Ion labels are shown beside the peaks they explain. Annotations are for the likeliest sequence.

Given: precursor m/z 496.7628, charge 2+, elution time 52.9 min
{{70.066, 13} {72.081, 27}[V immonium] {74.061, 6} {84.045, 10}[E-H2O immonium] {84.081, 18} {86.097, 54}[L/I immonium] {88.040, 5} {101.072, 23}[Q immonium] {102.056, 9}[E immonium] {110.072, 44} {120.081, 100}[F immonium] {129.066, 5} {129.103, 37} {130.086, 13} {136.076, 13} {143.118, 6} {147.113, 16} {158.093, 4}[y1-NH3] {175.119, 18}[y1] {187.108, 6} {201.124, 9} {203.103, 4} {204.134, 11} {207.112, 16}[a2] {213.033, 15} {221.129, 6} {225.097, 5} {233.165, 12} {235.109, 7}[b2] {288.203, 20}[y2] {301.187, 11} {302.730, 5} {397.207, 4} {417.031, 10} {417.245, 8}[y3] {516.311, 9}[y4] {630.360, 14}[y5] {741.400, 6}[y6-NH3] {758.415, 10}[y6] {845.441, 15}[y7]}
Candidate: FSQNVELR (confidence 99%)
Mods: none | Theoretical neutral mass: 991.5087 Da | Matched intensity: 56% | Bond coverage: 7 of 7 | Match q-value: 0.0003 | Residues the ladder does not order: none

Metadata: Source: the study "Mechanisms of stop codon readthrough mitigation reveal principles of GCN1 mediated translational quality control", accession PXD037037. Species listed for the study: Caenorhabditis elegans and Homo sapiens. Worm lysates were used for GFP-Trap or UV-crosslinked biotinylated-probe mRNA pull-down. Bound proteins were digested on-bead with the iST kit (trypsin) and measured label-free on a Q Exactive HF. The peptides result from digestion with trypsin. Fragmentation: HCD; instrument: Q Exactive HF.